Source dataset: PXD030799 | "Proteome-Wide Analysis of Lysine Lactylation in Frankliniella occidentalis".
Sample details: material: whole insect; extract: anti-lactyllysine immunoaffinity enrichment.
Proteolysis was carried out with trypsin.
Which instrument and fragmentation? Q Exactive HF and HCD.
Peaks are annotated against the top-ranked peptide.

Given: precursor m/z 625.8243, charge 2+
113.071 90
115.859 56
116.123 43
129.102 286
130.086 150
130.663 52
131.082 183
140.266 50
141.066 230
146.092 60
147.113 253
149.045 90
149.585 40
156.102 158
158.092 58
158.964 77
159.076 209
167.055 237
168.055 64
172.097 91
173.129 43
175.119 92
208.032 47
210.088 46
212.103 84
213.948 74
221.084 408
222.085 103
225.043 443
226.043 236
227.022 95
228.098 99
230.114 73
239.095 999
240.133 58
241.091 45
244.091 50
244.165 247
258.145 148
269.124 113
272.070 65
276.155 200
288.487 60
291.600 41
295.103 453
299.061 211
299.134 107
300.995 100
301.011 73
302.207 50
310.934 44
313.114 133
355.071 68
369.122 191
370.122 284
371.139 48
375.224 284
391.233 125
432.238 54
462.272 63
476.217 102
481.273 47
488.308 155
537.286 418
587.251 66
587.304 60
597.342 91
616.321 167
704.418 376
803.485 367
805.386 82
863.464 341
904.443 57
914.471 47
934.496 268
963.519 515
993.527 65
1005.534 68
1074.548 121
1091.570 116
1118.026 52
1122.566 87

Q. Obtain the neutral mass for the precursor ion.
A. The calculation (m/z − 1.00728) × 2 returns 1249.634 Da.

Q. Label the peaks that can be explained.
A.
  129.102 y1-H2O
  130.086 y1-NH3
  131.082 a2
  141.066 b2-H2O
  147.113 y1
  159.076 b2
  212.103 internal SAA-H2O
  228.098 b3-H2O
  230.114 internal SAA
  244.165 y2
  299.134 b4-H2O
  391.233 y3
  432.238 y7^2
  462.272 y4
  863.464 y7
  934.496 y8
  1005.534 y9
  1074.548 y10-H2O

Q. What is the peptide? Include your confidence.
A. ASSAASNK[Lactyl]AFPK
ID confidence: 0.90

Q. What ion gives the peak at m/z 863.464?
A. Peak at m/z 863.464, assigned y7: the last 7 residues (SNKAFPK), charge 1+.